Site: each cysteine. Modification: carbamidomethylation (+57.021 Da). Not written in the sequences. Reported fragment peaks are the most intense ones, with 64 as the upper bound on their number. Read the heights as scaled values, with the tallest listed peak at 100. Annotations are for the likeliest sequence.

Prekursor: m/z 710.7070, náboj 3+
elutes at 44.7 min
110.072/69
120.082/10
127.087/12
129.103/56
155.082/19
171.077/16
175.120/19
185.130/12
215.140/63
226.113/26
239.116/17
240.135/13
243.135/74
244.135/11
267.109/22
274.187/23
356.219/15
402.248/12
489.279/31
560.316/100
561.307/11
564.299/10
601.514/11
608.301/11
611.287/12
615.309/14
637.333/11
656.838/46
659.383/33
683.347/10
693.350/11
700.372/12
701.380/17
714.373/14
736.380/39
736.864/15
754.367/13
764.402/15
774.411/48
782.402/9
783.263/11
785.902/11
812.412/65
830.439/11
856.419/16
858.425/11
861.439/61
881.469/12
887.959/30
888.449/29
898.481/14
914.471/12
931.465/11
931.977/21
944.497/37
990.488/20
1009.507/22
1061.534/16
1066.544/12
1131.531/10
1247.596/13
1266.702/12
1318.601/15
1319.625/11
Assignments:
  175.120 y1 +R
  402.248 y3 +LN
  489.279 y4 +S
  560.316 y5 +A
  659.383 y6 +V
  774.411 y7 +D
  861.439 y8 +S
  990.488 y9 +E
  1061.534 y10 +A
  1247.596 y12 +AD
  887.959 y17(2+)
  944.497 y18(2+) +L
  243.135 b2 +LE
  356.219 b3 +L
  736.380 b14(2+)
  785.902 b15(2+) +V
  812.412 b16-18(2+)
  856.419 b17-17(2+)
  215.140 a2
  185.130 internal LA
Candidates, best first:
1. LELAEKKAADAESDVASLNR [99%]
Calculated mass: 2129.0964 Da; Bond coverage: 12 of 19; Protein's organism: Pogona vitticeps; Order not fixed by the main ion series: L1-E2, A4-A8, A9-D10, L18-N19

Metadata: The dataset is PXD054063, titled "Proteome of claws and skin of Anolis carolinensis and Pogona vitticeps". Species in the dataset: Anolis carolinensis and Pogona vitticeps. The sample: material: back skin. The digestion used trypsin. Data were collected with HCD fragmentation on Orbitrap Exploris 480.